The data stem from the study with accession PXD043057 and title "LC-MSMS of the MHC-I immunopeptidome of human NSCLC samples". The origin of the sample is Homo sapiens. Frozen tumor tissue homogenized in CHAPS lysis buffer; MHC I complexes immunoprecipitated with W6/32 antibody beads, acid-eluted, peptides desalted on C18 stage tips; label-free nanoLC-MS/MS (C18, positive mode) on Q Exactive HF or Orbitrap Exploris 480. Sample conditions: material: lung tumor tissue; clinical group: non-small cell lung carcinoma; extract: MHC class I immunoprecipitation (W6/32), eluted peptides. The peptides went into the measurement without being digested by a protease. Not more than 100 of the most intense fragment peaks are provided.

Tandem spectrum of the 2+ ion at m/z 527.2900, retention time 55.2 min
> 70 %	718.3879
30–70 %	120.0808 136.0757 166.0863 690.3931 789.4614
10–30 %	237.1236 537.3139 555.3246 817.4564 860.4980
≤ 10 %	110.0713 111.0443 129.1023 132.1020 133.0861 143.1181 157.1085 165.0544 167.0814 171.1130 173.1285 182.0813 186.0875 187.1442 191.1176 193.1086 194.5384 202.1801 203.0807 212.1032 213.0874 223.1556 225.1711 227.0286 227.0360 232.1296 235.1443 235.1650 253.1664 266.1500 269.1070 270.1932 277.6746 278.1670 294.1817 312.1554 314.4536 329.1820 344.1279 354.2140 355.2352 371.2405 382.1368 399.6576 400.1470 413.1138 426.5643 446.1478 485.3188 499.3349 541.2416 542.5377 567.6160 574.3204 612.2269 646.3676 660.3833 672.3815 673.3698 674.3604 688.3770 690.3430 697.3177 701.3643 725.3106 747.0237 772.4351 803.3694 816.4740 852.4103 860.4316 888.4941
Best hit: RITPSYVAF [very high, 99%]
Modifications: none | Formula: C50H76N12O13 | Precursor mass error: -0.0 ppm | Share of listed intensity explained: 76% | Bonds covered: 6 of 8 | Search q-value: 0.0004 | Neutral mass: 1052.565 Da
Labelled peaks:
mz,ion
718.3879,b6
789.4614,a7
690.3931,a6
166.0863,y1
120.0808,F immonium
136.0757,Y immonium
555.3246,b5
860.4980,a8
817.4564,b7
537.3139,b5-H2O
237.1236,y2
888.4941,b8
371.2405,b3
253.1664,b2-NH3
171.1130,int VA
701.3643,b6-NH3
143.1181,int VA-CO
278.1670,b5^2
354.2140,b3-NH3
270.1932,b2